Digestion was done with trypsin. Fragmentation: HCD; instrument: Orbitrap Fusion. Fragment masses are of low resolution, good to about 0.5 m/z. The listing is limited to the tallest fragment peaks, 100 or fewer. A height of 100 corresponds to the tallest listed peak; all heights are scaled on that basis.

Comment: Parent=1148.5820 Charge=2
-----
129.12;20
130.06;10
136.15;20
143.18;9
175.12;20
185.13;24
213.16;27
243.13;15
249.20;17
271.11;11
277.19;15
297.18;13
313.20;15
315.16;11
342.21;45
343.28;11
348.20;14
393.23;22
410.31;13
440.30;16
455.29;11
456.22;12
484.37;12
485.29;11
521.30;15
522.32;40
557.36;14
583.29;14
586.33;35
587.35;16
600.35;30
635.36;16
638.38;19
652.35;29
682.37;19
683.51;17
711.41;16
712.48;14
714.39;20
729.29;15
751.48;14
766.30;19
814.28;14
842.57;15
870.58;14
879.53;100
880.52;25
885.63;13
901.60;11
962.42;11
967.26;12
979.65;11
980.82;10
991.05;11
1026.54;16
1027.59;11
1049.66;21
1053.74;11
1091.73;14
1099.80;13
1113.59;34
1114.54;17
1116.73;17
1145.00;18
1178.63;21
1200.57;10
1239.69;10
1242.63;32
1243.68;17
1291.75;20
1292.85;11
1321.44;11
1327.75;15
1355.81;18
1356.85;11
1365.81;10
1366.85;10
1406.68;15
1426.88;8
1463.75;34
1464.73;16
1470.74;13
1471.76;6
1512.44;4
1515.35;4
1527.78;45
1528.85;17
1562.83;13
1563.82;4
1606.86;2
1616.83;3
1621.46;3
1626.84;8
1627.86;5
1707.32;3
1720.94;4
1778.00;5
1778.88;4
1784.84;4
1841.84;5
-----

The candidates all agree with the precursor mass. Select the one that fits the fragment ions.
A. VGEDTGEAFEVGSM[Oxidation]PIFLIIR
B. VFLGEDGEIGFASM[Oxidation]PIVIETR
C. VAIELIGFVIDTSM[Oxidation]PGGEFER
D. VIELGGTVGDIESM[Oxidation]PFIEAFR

It is D, VIELGGTVGDIESM[Oxidation]PFIEAFR. Matched b and y ions per candidate: 1 for A, 2 for B, 2 for C and 18 for D.

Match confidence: 99%
Peaks accounted for: 175.12 y1 | 185.13 a2 | 213.16 b2 | 342.21 b3 | 393.23 y3 | 455.29 b4 | 484.37 a5 | 522.32 y4 | 635.36 y5 | 652.35 b7-18 | 751.48 b8-18 | 879.53 y7 | 880.52 y7 13C | 1026.54 y8 | 1027.59 y8 13C | 1113.59 y9 | 1114.54 y9 13C | 1242.63 y10 | 1243.68 y10 13C | 1355.81 y11 | 1356.85 y11 13C | 1470.74 y12 | 1471.76 y12 13C | 1527.78 y13 | 1528.85 y13 13C | 1626.84 y14 | 1627.86 y14 13C | 1784.84 y16 | 1841.84 y17